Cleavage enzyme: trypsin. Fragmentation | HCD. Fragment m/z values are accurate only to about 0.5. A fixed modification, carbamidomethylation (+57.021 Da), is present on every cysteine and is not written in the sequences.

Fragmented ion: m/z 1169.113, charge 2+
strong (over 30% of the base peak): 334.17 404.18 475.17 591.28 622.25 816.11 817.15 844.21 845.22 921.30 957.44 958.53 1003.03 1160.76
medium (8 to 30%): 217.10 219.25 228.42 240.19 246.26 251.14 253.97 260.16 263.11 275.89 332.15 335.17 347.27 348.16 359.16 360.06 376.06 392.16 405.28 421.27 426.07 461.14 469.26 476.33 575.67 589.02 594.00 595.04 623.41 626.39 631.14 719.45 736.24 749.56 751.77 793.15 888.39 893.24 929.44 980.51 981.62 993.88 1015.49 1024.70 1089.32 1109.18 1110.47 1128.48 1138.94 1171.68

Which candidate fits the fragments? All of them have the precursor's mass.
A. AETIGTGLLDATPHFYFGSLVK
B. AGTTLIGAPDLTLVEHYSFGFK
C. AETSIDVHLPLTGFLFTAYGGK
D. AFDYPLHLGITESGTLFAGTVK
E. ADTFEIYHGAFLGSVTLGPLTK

D (AFDYPLHLGITESGTLFAGTVK). Matched b and y ions: 3 for A, 1 for B, 3 for C, 17 for D and 2 for E.

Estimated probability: 0.99
Fragment annotation: b2 219.25, y2 246.26, b3 334.17, y3 347.27, y4 404.18, a4 469.26, y5 475.17, y5 iso1 476.33, b5 594.00, y6 622.25, y6 iso1 623.41, y16++ 816.11, b7 844.21, y9 893.24, y18++ 921.30, a8 929.44, b8 957.44, y10 980.51, y19++ 1003.03